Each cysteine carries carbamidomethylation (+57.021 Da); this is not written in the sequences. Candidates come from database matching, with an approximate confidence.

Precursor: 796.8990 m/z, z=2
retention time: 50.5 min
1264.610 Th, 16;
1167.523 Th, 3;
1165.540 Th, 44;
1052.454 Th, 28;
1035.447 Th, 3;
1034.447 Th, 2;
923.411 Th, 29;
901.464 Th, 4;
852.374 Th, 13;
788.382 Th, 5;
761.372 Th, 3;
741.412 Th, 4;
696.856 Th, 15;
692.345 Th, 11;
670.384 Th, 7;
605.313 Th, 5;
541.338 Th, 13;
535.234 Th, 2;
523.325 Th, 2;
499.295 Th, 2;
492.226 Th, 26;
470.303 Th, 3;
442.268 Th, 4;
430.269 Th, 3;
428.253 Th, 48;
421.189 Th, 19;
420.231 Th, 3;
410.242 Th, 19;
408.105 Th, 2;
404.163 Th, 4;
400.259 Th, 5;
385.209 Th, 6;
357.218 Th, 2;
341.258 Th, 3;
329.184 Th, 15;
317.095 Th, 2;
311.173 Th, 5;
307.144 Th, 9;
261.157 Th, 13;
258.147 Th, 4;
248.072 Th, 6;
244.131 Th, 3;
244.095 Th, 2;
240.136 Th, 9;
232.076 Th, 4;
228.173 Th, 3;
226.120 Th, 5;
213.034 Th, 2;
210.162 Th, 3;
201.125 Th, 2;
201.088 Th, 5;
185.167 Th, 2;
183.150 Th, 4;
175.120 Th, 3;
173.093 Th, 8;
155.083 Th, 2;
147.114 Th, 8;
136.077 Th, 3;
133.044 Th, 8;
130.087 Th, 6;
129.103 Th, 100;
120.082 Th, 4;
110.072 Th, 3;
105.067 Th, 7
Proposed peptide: AEKVLEACSIACNK (confidence 0.99)
Elemental formula: C65H113N19O23S2; Theoretical neutral mass: 1591.7698 Da; Bond coverage: 13 of 13; Protein match: Serine hydroxymethyltransferase, cytosolic (SHMT1, P34896); Residues: 373-386; Taxon: Homo sapiens; Order not shown by the fragments: none
Ions assigned: 147.11 = y1, 261.16 = y2, 421.19 = y3, 492.23 = y4, 605.31 = y5, 692.35 = y6, 852.37 = y7, 923.41 = y8, 1052.45 = y9, 1165.54 = y10, 1264.61 = y11, 696.86 = y12++, 761.37 = y13++, 201.09 = b2, 329.18 = b3, 428.25 = b4, 541.34 = b5, 670.38 = b6, 741.41 = b7, 129.10 = y1-H2O, 130.09 = y1-NH3, 244.13 = y2-NH3, 404.16 = y3-NH3, 1034.45 = y9-H2O, 311.17 = b3-H2O, 410.24 = b4-H2O, 523.33 = b5-H2O, 173.09 = a2, 400.26 = a4, 788.38 = p-NH3++, 201.13 = SI internal, 228.17 = KV internal, 232.08 = AC internal, 240.14 = EK-H2O internal, 248.07 = CS internal, 258.15 = EK internal, 341.26 = KVL internal, 357.22 = EKV internal, 470.30 = EKVL internal, 133.04 = imm C(cam), 1035.45 = y9-H2O M+1

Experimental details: In terms of species, the sample is from Homo sapiens. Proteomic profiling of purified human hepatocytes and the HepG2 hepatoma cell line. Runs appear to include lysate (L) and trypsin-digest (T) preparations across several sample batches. Conditions of this sample: method: Q Exactive, LC-MS/MS. The enzyme used for digestion was trypsin. The fragmentation method was HCD.